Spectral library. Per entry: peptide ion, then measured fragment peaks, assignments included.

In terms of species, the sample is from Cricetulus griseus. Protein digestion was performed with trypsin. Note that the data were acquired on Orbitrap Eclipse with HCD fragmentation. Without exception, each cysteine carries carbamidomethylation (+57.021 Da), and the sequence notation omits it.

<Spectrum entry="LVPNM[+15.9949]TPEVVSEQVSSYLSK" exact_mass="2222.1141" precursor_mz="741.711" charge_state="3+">
<x>171.08 175.12 183.15 185.16 197.13 199.07 201.09 201.12 213.16 217.08 227.10 234.15 251.10 281.05 286.14 298.14 299.06 345.14 347.23 355.07 359.03 359.14 393.18 415.04 429.09 435.20 442.71 444.20 447.24 460.19 477.23 510.29 597.32 641.30 672.34 684.35 686.28 687.27 709.34 757.39 765.87 767.34 769.36 783.42 785.34 815.39 866.40 884.41 893.47 894.46 898.43 911.48 950.49 971.46 979.48 980.47 997.50 1040.52 1049.50 1057.47 1096.57 1110.53 1127.55 1226.63</x>
<y>7.5 7.5 7.2 44.0 8.3 13.2 8.4 7.4 28.8 18.2 9.4 27.5 10.9 25.9 7.7 7.4 46.4 20.8 13.4 10.1 25.0 8.5 16.5 17.0 8.3 7.8 10.1 13.8 14.8 23.8 15.2 8.3 21.5 11.5 7.5 100.0 43.8 7.3 8.5 14.8 7.7 15.3 9.3 62.9 38.3 7.2 8.1 24.3 9.8 19.1 26.7 44.1 7.7 8.2 7.2 9.3 32.6 21.2 7.5 8.6 13.8 13.8 67.3 10.0</y>
<annotation>"" "" "" "a2" "int VP" "int SE-H2O" "" "int LS" "b2" "int SE" "int PE" "y2" "int SY" "" "" "" "" "int SEQ" "y3" "" "" "int PNM[+15.9949]" "" "" "" "" "" "" "y8-H2O 2+" "int PNM[+15.9949]T" "" "y4" "y5" "" "b6" "y6" "int PNM[+15.9949]TPE" "" "" "" "" "" "" "y7" "" "" "" "" "y8-H2O" "y8-NH3" "b8" "y8" "" "" "b9-H2O" "b9-NH3" "b9" "y9" "" "" "b10" "y10-NH3" "y10" "y11"</annotation>
</Spectrum>
Match confidence: 0.99

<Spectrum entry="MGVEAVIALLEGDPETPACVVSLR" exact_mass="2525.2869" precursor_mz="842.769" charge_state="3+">
<x>175.12 187.07 199.11 227.10 243.14 267.11 274.10 300.16 328.15 375.23 415.18 451.25 474.31 488.22 492.77 493.26 501.77 508.25 546.32 564.27 587.28 594.74 605.81 614.82 621.34 640.37 658.32 672.34 700.37 733.40 771.41 803.42 804.43 830.91 858.35 884.48 901.49 904.45 916.50 954.02 954.99 955.47 971.43 1002.55 1010.56 1012.48 1015.57 1028.45 1074.59 1075.08 1077.00 1127.52 1131.12 1131.60 1185.66 1188.46 1210.61 1226.62 1228.63 1230.65 1301.55 1302.54 1400.63 1401.65</x>
<y>12.6 7.1 8.6 27.3 7.1 15.0 11.1 14.0 23.7 15.6 10.5 16.0 9.8 8.9 6.7 7.0 11.1 12.3 7.7 11.4 20.4 22.5 13.3 29.0 8.6 7.4 6.9 10.3 11.9 13.9 30.8 12.8 14.6 8.0 17.7 23.2 100.0 14.1 17.8 38.8 15.3 6.7 11.0 27.5 7.0 15.8 8.8 58.7 9.5 16.5 15.8 66.9 6.9 17.9 8.6 34.6 7.3 8.9 53.0 7.6 27.1 10.6 33.3 13.1</y>
<annotation>"y1" "" "" "" "" "" "" "int VEA" "int PET" "y3" "int LEGD" "y8 2+" "y4" "b5" "y9-H2O 2+" "y9-NH3 2+" "y9 2+" "" "" "" "b6" "" "y11-H2O 2+" "y11 2+" "" "" "" "y12 2+" "b7" "y6" "b8" "" "y7" "" "" "b9" "y8" "" "" "" "" "" "" "y9" "" "" "" "" "" "" "" "" "" "y10" "" "" "y11-H2O" "" "y11" "" "" "" "" ""</annotation>
</Spectrum>
Match confidence: 0.99

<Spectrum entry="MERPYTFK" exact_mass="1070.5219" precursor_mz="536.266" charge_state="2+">
<x>120.08 129.10 130.09 136.08 147.11 149.04 157.13 170.09 173.13 175.12 187.14 199.18 201.12 203.10 215.14 218.10 233.10 260.20 262.15 272.17 277.15 281.05 286.15 294.18 299.06 359.03 387.15 389.68 415.04 417.19 459.25 506.20 518.27 519.26 521.21 527.26 546.26 560.29 571.28 578.72 621.27 633.35 649.32 660.30 677.30 683.33 691.31 696.32 734.33 736.34 750.36 760.34 774.34 777.37 778.35 823.35 824.39 825.35 856.41 881.39 887.43 897.42 925.42 943.44</x>
<y>73.1 100.0 39.3 17.5 92.3 11.1 21.2 20.9 14.5 50.1 17.7 16.1 15.2 11.5 13.7 10.3 11.2 22.6 10.4 71.1 18.1 27.8 14.0 25.3 67.7 12.4 11.4 12.0 26.6 13.0 15.6 25.3 18.2 17.1 16.4 19.5 14.7 29.9 45.5 13.1 11.0 14.1 10.5 13.8 22.4 12.1 13.8 15.5 15.2 13.5 15.2 26.3 17.3 14.5 55.8 15.2 27.0 12.9 10.6 12.6 15.7 40.3 42.9 11.7</y>
<annotation>"Imm-F" "y1-H2O" "y1-NH3" "Imm-Y" "y1" "" "" "" "" "" "" "" "" "" "" "" "a2" "" "" "" "y2-NH3" "" "" "y2" "" "" "" "b6 2+" "" "b3" "" "" "int RPYT" "" "" "precursor-H2O 2+" "int ERPY" "" "" "" "" "" "" "" "b5" "" "" "" "" "" "" "b6-H2O" "" "" "b6" "" "" "" "" "" "" "a7" "b7" ""</annotation>
</Spectrum>
Match confidence: 0.98

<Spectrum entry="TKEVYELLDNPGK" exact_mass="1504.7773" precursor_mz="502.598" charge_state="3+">
<x>167.06 171.11 173.13 185.16 199.18 201.12 204.13 213.16 215.14 229.12 230.15 233.16 243.13 258.14 261.16 274.66 281.05 283.18 288.20 293.11 297.17 299.06 301.19 319.14 337.19 344.98 359.03 359.19 372.70 415.03 415.23 418.72 438.72 458.26 470.22 505.28 513.23 518.24 530.26 540.29 576.31 621.32 628.34 631.32 643.34 644.35 648.33 649.33 651.30 652.30 673.36 732.36 744.39 746.35 747.36 750.36 756.42 761.41 791.41 833.38 863.44 867.45 885.48 893.45</x>
<y>14.2 32.3 9.4 24.2 15.0 19.2 19.9 15.1 18.8 10.1 9.8 29.4 10.1 12.0 8.2 11.0 36.8 8.8 12.8 11.1 8.6 68.6 100.0 30.5 14.7 13.8 12.6 9.5 55.6 50.1 27.8 8.9 8.4 22.8 13.1 20.0 13.7 18.3 90.5 8.4 10.2 26.8 11.8 20.7 97.4 22.2 17.4 8.6 9.1 18.6 45.8 14.0 49.2 13.2 9.3 49.9 35.9 9.9 29.4 49.2 22.8 10.3 8.7 16.1</y>
<annotation>"" "" "" "" "" "" "y2" "" "" "" "b2" "" "" "" "" "" "" "y3-H2O" "" "" "" "" "y3" "" "" "" "" "b3" "" "" "y4" "" "" "b4" "" "" "y5-NH3" "" "y5" "" "" "b5" "" "" "y6" "" "" "" "" "" "" "b6-H2O" "" "" "" "b6" "y7" "" "" "" "b7" "y8-H2O" "" ""</annotation>
</Spectrum>
Match confidence: 0.99